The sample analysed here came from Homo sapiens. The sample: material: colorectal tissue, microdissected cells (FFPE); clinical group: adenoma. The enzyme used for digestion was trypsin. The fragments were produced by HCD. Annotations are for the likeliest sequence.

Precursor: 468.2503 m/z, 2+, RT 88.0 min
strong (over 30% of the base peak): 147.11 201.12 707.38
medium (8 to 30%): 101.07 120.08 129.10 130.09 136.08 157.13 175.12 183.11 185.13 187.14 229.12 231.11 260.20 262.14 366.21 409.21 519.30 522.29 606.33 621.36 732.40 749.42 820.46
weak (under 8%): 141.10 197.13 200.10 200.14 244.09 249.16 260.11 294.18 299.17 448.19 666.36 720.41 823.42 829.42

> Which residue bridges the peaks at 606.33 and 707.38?
Delta = 101.05; match: threonine (T) (residue mass 101.05).

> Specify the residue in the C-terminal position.
Lysine (K).

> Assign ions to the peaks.
mz,ion
101.07,immonium Q
129.10,y1-18
130.09,y1-17
147.11,y1
201.12,a2
229.12,b2
260.11,int(MQ)
260.20,y2
448.19,int(TSMQ)
519.30,y4
606.33,y5
707.38,y6
820.46,y7

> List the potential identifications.
* DLTSMQLK - fairly confident
* DLTSMQIK - doubtful